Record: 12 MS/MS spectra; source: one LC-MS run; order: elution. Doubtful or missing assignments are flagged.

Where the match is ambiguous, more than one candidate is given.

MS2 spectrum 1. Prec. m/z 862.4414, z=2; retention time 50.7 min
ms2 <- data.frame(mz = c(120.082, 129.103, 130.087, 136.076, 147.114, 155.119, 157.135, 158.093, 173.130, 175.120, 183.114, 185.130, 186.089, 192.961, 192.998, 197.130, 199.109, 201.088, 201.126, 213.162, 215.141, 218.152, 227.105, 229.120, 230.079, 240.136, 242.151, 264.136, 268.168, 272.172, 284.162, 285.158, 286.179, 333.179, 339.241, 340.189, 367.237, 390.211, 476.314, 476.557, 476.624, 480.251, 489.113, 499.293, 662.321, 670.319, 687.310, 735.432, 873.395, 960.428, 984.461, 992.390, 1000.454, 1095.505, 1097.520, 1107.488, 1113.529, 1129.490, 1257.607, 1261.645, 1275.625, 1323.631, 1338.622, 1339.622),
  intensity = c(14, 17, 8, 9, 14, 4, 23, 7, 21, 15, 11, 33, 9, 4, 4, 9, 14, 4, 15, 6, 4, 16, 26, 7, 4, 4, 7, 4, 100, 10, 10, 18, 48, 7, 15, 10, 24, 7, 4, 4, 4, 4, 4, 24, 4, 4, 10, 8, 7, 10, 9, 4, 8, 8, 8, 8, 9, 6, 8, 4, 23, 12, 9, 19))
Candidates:
  ALTVPELTQQM[Dioxidation]FDAK, 0.85
Monoisotopic mass: 1722.8498 Da; Precursor mass error: +10.7 ppm; Explained intensity: 54%; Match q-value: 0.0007
Assigned peaks: 268.168 is b3-H2O+; 286.179 is b3+; 185.130 is b2+; 227.105 is int. PE; 367.237 is b4-H2O+; 157.135 is a2+; 1339.622 is y11+; 129.103 is y1-H2O+; 218.152 is y2+; 201.126 is y2-NH3+; 147.114 is y1+; 199.109 is int. PE-CO; 120.082 is imm(F); 340.189 is int. PEL; 197.130 is int. VP; 1113.529 is y9+; 130.087 is y1-NH3+; 1000.454 is y8+; 333.179 is y3+; 215.141 is int. LT; 480.251 is y4+; 670.319 is y11++

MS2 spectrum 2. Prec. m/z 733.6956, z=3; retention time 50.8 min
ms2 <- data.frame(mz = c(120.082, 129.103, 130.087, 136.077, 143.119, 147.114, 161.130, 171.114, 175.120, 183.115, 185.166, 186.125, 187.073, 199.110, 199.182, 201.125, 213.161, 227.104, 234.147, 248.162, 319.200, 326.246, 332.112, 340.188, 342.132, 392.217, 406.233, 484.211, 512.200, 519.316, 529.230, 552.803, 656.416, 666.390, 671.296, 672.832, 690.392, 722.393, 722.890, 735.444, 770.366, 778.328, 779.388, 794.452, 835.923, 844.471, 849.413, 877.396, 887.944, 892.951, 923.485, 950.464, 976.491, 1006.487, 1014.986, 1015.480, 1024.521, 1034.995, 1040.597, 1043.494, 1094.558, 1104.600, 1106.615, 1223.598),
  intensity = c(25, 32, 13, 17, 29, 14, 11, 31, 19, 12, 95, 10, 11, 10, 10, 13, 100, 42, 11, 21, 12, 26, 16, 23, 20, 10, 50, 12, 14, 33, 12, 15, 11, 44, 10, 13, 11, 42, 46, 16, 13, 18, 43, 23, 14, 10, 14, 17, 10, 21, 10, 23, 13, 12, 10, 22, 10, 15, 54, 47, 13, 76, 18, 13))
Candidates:
  GIEM[Dioxidation]SEVRLNLDKMM[Oxidation]EQK, 0.20
  GIEMSEVRLNLDKM[Oxidation]M[Dioxidation]EQK, 0.10
  GIEM[Dioxidation]SEVRLNLDKM[Oxidation]MEQK, 0.05
Assigned peaks (best match): 129.103 is y1-H2O+; 171.114 is b2+; 143.119 is a2+; 950.464 is y15++; 1015.480 is y16++ isotope; 778.328 is b7+; 147.114 is y1+; 130.087 is y1-NH3+; 1006.487 is y16-NH3++; 1014.986 is y16++

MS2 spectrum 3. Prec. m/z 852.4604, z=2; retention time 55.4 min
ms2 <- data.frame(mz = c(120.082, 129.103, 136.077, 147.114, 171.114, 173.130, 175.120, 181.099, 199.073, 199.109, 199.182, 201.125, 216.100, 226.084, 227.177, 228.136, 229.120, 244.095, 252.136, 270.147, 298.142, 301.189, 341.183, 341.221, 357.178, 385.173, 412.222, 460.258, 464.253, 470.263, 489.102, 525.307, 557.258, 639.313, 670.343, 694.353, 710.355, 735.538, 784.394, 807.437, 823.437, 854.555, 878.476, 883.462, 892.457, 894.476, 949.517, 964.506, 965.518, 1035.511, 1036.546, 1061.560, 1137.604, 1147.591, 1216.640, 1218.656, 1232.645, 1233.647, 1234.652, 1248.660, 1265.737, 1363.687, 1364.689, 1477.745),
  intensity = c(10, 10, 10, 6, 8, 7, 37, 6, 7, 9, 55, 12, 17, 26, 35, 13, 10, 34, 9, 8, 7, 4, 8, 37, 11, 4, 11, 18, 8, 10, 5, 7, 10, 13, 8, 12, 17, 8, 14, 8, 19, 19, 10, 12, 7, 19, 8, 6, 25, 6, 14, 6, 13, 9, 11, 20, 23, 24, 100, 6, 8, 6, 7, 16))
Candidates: no confident match

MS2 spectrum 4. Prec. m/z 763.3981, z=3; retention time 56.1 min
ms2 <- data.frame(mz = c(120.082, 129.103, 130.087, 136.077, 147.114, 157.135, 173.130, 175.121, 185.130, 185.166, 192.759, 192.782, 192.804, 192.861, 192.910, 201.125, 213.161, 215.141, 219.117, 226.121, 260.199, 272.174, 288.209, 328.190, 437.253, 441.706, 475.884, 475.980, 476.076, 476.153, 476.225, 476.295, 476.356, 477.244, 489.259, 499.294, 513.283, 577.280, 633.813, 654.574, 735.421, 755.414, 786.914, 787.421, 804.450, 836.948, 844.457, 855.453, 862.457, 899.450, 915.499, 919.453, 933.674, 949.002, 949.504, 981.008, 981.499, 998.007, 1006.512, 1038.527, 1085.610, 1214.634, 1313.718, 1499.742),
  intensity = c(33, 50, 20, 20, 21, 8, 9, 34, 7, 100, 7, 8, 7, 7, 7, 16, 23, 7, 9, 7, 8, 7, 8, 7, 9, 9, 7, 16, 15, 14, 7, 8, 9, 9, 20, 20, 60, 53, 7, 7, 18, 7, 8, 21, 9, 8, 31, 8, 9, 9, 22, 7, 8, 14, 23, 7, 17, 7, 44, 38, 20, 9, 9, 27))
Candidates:
  VIDSSDVVVQVLDARDPM[Oxidation]GTR, 0.35
  VIDSSDVVVQVLDARDP[Oxidation]MGTR, 0.05
Assigned peaks (best match): 185.166 is a2+; 513.283 is y5-CH4SO+; 577.280 is y5+; 1006.512 is y19-CH4SO++; 1038.527 is y19++; 175.121 is y1+; 949.504 is y18-CH4SO++ isotope; 213.161 is b2+; 949.002 is y18-CH4SO++; 786.914 is y14++; 855.453 is y8-CH4SO+; 328.190 is b3+; 981.008 is y18++; 998.007 is b19-H2O++; 919.453 is y8+

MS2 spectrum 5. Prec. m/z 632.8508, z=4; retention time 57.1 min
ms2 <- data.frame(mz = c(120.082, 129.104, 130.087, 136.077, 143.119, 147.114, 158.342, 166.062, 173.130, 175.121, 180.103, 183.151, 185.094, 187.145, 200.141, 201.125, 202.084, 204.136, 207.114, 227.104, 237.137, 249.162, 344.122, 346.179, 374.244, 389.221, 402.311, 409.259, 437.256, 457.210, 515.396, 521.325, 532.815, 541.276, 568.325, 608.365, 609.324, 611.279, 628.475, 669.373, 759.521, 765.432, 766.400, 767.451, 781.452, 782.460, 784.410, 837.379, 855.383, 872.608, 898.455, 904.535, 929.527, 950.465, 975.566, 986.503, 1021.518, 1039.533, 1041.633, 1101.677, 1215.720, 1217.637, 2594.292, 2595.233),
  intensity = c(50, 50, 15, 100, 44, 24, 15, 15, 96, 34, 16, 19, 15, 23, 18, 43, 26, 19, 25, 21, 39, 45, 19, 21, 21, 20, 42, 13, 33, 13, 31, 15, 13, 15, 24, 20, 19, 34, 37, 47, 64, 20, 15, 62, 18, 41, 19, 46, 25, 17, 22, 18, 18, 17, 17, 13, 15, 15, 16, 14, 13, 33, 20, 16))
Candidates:
  SIVHPSYNSNTLNNDIMLIK[Methyl]LK, 0.85
Monoisotopic mass: 2527.3468 Da; Precursor mass error: +10.8 ppm; Explained intensity: 40%; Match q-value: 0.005; Protein: Serine protease 1 (PRSS1, P00760); Residues: 93-114; Protein's organism: Bos taurus
Assigned peaks: 136.077 is imm(Y); 173.130 is a2+; 759.521 is y6+; 129.104 is y1-H2O+; 201.125 is b2+; 402.311 is y3+; 628.475 is y5+; 437.256 is b4+; 515.396 is y4+; 147.114 is y1+; 898.455 is b8+; 608.365 is y10++; 344.122 is int. NND; 784.410 is b7+; 872.608 is y7+; 130.087 is y1-NH3+; 766.400 is b7-H2O+; 1101.677 is y9+; 457.210 is int. LNND; 1215.720 is y10+; 409.259 is a4+

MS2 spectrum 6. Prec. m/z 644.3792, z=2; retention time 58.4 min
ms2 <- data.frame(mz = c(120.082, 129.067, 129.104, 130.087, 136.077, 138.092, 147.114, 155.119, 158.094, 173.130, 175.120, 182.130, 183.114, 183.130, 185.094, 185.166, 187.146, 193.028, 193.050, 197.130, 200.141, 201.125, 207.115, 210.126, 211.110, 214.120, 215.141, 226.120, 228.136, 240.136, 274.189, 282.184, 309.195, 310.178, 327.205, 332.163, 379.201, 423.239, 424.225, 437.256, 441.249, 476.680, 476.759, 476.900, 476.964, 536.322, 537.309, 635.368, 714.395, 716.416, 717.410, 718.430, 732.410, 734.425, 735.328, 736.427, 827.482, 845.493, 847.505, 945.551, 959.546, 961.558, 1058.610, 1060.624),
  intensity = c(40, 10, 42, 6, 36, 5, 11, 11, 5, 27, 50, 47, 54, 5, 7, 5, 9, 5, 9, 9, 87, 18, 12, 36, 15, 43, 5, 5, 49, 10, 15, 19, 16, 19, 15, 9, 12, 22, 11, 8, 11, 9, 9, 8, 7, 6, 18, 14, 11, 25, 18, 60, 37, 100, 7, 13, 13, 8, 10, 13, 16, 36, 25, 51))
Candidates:
  QVVNIP[Oxidation]SFIVR, 0.70
Assigned peaks: 734.425 is y6+; 200.141 is a2+; 1060.624 is y9+; 175.120 is y1+; 228.136 is b2+; 214.120 is int. VN; 120.082 is imm(F); 961.558 is y8+; 210.126 is b2-H2O+; 716.416 is y6-H2O+; 423.239 is b4-H2O+; 310.178 is b3-NH3+; 537.309 is b5-NH3+; 309.195 is b3-H2O+; 211.110 is b2-NH3+; 274.189 is y2+; 327.205 is b3+; 635.368 is parent-H2O++; 441.249 is b4+; 424.225 is b4-NH3+; 847.505 is y7+; 536.322 is b5-H2O+; 158.094 is y1-NH3+

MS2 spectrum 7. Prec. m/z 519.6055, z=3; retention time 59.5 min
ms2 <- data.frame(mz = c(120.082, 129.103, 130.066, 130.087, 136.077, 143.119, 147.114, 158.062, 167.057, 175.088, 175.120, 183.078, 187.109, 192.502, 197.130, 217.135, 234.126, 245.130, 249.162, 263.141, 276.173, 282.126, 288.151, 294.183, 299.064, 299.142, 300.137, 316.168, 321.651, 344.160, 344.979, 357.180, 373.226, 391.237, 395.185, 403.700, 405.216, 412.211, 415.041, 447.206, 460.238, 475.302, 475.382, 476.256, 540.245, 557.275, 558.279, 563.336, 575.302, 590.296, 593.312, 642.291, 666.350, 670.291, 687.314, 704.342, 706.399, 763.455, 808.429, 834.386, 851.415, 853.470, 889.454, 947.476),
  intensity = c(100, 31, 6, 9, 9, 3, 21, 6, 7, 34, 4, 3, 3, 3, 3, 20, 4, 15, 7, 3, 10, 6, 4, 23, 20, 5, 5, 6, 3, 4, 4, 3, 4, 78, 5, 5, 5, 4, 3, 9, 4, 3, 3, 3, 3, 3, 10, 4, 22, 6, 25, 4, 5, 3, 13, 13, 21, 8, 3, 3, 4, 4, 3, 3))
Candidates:
  FKEANNFLW[Oxidation]PFK, 0.75
Assigned peaks: 120.082 is imm(F); 391.237 is y3+; 129.103 is y1-H2O+; 593.312 is y4+; 294.183 is y2+; 575.302 is y4-H2O+; 706.399 is y5+; 147.114 is y1+; 217.135 is int. PF-CO; 245.130 is int. PF; 704.342 is b6+; 687.314 is b6-NH3+; 276.173 is b2+; 130.087 is y1-NH3+; 447.206 is int. W[Oxidation]PF; 590.296 is b5+; 316.168 is int. LW[Oxidation]; 405.216 is b3+; 300.137 is int. W[Oxidation]P; 853.470 is y6+; 344.160 is b6-NH3++; 373.226 is y3-H2O+; 851.415 is b7+; 476.256 is b4+; 947.476 is b8-NH3+; 834.386 is b7-NH3+

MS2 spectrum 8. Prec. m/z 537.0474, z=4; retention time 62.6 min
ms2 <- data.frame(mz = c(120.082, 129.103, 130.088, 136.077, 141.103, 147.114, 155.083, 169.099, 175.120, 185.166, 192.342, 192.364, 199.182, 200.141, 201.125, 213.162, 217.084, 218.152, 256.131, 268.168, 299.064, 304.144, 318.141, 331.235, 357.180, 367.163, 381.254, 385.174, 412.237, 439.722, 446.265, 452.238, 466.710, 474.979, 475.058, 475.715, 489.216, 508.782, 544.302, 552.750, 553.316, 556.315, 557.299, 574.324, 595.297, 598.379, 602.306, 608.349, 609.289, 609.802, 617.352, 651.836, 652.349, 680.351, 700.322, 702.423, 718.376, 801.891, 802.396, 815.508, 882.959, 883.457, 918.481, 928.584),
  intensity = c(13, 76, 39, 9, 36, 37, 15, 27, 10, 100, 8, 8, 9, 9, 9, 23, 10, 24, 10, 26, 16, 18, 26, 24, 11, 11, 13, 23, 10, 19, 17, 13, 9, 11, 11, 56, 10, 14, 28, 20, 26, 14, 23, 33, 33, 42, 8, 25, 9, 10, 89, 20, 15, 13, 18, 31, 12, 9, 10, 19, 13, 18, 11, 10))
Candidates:
  VLPASELSDPGLLLKQDLAK + a calcium ion in place of two protons (+37.947 Da) (site open), 0.90
Protein: Protein SLX4IP (SLX4IP, Q5VYV7); Residues: 333-352; Protein's organism: Homo sapiens
Assigned peaks: 185.166 is a2+; 129.103 is y1-H2O+; 598.379 is y11++; 130.088 is y1-NH3+; 147.114 is y1+; 574.324 is y5+; 702.423 is y6+; 268.168 is int. PGL; 331.235 is y3+; 218.152 is y2+; 557.299 is y5-NH3+; 213.162 is b2+; 815.508 is y7+; 883.457 is y16++ isotope; 446.265 is y4+; 556.315 is y5-H2O+; 882.959 is y16++; 381.254 is b4+; 918.481 is y17++; 357.180 is int. QDL; 928.584 is y8+; 256.131 is int. PAS; 201.125 is y2-NH3+; 200.141 is y2-H2O+

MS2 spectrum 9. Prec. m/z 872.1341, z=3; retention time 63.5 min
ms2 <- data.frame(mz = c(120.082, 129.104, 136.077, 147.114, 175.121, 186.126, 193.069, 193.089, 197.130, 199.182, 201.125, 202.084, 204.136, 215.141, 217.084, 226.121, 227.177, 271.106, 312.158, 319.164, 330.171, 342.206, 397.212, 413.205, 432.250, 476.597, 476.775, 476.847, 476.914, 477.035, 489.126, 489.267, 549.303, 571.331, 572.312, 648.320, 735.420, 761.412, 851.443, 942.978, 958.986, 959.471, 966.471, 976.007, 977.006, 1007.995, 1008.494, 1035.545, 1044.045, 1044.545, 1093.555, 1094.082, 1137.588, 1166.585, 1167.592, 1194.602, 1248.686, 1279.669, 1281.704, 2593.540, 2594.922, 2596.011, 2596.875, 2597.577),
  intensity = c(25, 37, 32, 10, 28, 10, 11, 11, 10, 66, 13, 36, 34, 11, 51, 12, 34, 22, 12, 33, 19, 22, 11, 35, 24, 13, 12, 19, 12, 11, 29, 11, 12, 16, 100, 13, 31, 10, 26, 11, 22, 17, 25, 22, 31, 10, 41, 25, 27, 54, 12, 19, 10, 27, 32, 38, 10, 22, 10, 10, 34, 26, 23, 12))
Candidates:
  ILDSVGIEADDDRLNKVISELN[Deamidated]GK, 0.90
Monoisotopic mass: 2613.3497 Da; Precursor mass error: +11.7 ppm; Explained intensity: 31%; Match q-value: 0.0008; Protein: Large ribosomal subunit protein P2 (RPLP2, P05387); Residues: 26-49; Protein's organism: Homo sapiens
Assigned peaks: 199.182 is a2+; 1044.545 is y19++ isotope; 1194.602 is y22++; 129.104 is y1-H2O+; 204.136 is y2+; 227.177 is b2+; 319.164 is y3+; 1044.045 is y19++; 432.250 is y4+; 342.206 is b3+; 958.986 is y17++; 330.171 is int. ISE; 648.320 is y6+; 312.158 is int. ISE-H2O; 147.114 is y1+; 761.412 is y7+; 186.126 is y2-H2O+

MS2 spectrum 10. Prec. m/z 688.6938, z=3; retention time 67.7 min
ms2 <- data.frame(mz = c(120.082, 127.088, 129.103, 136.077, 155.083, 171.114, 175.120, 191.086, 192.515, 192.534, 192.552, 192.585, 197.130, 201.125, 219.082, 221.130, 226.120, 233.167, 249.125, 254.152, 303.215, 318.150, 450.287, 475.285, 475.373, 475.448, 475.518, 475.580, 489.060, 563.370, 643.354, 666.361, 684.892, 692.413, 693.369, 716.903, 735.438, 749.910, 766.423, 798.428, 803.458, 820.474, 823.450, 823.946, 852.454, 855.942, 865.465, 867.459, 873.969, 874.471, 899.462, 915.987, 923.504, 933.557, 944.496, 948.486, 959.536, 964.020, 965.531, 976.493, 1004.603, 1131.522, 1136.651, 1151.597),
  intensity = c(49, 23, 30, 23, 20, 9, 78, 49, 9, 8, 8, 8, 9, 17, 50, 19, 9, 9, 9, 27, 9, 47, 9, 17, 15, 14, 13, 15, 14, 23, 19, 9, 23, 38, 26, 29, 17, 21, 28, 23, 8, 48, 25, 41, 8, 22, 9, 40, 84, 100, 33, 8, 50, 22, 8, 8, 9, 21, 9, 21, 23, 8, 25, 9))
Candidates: unidentified

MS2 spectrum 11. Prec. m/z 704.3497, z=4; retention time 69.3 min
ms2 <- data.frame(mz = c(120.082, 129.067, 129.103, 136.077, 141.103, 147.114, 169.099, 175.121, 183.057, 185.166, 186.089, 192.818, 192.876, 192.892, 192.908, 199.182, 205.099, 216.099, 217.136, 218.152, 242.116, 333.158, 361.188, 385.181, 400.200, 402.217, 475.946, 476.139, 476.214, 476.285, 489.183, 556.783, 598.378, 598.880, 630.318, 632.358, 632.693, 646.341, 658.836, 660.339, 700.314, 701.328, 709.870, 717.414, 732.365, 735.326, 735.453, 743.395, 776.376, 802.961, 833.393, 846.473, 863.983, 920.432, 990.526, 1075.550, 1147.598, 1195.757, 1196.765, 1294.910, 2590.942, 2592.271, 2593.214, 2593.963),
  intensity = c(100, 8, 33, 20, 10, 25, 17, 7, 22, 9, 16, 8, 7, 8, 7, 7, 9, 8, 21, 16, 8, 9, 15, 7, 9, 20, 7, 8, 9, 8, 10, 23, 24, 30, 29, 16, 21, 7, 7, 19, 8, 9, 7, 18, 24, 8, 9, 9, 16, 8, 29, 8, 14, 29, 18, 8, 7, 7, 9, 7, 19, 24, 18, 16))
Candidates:
  SGPFGQIFRPDNFVFGQSGAGNNW[Oxidation]AK, 0.35
Assigned peaks: 120.082 is imm(F); 129.103 is y1-H2O+; 833.393 is y8+; 920.432 is y9+; 147.114 is y1+; 732.365 is b13++; 402.217 is y3-H2O+; 990.526 is b9+; 186.089 is int. GAG; 776.376 is y7+; 218.152 is y2+; 361.188 is int. NFV; 333.158 is int. FGQ; 242.116 is b3+; 216.099 is int. SGA; 658.836 is b12++

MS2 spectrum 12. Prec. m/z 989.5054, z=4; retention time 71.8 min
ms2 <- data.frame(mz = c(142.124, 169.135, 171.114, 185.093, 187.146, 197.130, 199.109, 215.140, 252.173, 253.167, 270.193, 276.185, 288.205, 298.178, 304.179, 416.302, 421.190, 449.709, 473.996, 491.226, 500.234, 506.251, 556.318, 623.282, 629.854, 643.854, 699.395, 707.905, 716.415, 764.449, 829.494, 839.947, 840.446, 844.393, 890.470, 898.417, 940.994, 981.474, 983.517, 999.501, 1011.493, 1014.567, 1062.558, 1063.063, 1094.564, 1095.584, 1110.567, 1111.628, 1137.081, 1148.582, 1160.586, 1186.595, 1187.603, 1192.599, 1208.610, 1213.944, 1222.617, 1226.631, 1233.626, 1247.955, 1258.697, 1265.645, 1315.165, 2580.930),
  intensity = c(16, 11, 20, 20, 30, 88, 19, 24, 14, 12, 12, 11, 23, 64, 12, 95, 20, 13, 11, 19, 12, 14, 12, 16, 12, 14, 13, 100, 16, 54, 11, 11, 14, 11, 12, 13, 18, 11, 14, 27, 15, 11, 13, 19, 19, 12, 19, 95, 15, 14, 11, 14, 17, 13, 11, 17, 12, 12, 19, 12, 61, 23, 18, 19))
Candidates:
  LTTPTYGDLNHLVSATMSGVTTS[Phospho]LRFPGQLNADLRK, 0.35
  LTTPTYGDLNHLVSATMS[Phospho]GVTTSLRFPGQLNADLRK, 0.35
  LTTPTYGDLNHLVS[Phospho]ATMSGVTTSLRFPGQLNADLRK, 0.05
  LTTPTYGDLNHLVSAT[Phospho]MSGVTTSLRFPGQLNADLRK, 0.05
Assigned peaks (best match): 707.905 is y12++; 416.302 is y3+; 1111.628 is y10+; 197.130 is b2-H2O+; 298.178 is b3-H2O+; 1258.697 is y11+; 764.449 is y13++; 187.146 is a2+; 215.140 is b2+; 1265.645 is y23++; 171.114 is int. TP-CO; 199.109 is int. TP; 1315.165 is y24++; 1213.944 is y33+++; 716.415 is y6+; 1186.595 is y21++; 699.395 is y12-NH3++; 556.318 is y10++; 270.193 is int. LR; 629.854 is y11++; 304.179 is int. RF; 276.185 is int. RF-CO; 1014.567 is y9+; 829.494 is y7+

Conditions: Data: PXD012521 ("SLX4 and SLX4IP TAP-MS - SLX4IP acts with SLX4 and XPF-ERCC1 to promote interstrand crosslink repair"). The sample comes from Homo sapiens. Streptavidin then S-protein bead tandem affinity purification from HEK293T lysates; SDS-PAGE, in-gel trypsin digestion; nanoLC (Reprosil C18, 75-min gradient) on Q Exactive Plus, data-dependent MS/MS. Sample details: strain: HEK293T; material: cells; genotype: stable expression of C-terminal SFB-tagged SLX4IP; treatment: untreated; extract: tandem affinity purification (streptavidin and S-protein beads). Protease used: trypsin. Fragmentation was carried out by HCD.